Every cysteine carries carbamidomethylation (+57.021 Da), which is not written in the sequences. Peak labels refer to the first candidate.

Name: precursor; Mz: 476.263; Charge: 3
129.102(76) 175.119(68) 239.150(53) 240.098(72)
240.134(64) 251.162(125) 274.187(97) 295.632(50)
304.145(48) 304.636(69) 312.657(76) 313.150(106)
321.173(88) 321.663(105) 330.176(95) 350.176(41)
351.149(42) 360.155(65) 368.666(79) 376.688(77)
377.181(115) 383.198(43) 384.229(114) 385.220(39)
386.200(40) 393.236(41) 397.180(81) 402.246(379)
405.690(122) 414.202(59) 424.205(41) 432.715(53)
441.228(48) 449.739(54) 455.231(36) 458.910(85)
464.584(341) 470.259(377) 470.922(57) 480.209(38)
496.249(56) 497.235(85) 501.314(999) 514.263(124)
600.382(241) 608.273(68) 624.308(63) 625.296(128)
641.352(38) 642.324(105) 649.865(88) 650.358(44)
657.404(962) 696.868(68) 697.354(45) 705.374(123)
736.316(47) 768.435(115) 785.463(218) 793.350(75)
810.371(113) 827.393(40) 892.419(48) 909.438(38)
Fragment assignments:
175.12 → y1 +R
274.19 → y2 +V
402.25 → y3 +Q
501.31 → y4 +V
251.16 → y4++
600.38 → y5 +V
657.40 → y6 +G
785.46 → y7 +Q
393.24 → y7++
649.87 → y11++
386.20 → b3 +QKE
514.26 → b4 +Q
642.32 → b5 +Q
321.66 → b5++
827.39 → b7 +QG
414.20 → b7++
385.22 → y3-NH3
768.44 → y7-NH3
641.35 → y11-NH3++
239.15 → b2-H2O
240.13 → b2-NH3
496.25 → b4-H2O
497.24 → b4-NH3
624.31 → b5-H2O
625.30 → b5-NH3
312.66 → b5-H2O++
313.15 → b5-NH3++
376.69 → b6-H2O++
377.18 → b6-NH3++
810.37 → b7-NH3
405.69 → b7-NH3++
909.44 → b8-NH3
470.26 → precursor-H2O+++
Peptide candidates: {"QKEQQQGVVQVR": "99%"}
PTMs: none
Elemental formula: C59H103N21O20
Monoisotopic mass: 1425.7688 Da
Explained intensity: 71%
Bond coverage: 10 of 11
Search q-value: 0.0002
Protein match: Pre-mRNA-splicing factor cwf26 (cwf26, O94417)
Position in protein: 188-199
Organism: Schizosaccharomyces pombe
Order not fixed by the main ion series: K2-E3

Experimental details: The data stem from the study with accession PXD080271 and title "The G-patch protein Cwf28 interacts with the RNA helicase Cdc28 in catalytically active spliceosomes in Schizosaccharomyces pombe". Species: Schizosaccharomyces pombe. Sample conditions: strain: h- cwf28-TAP::KanMX4; genotype: Cwf28 C-terminally TAP-tagged; material: tandem affinity purification eluate from cells; treatment: bait: Cwf28-TAP; medium: YE + 5S, 32 °C; extract: tandem affinity purification, tryptic digest. The enzyme used for digestion was trypsin. MS instrument: LTQ Orbitrap Elite | fragmentation: HCD.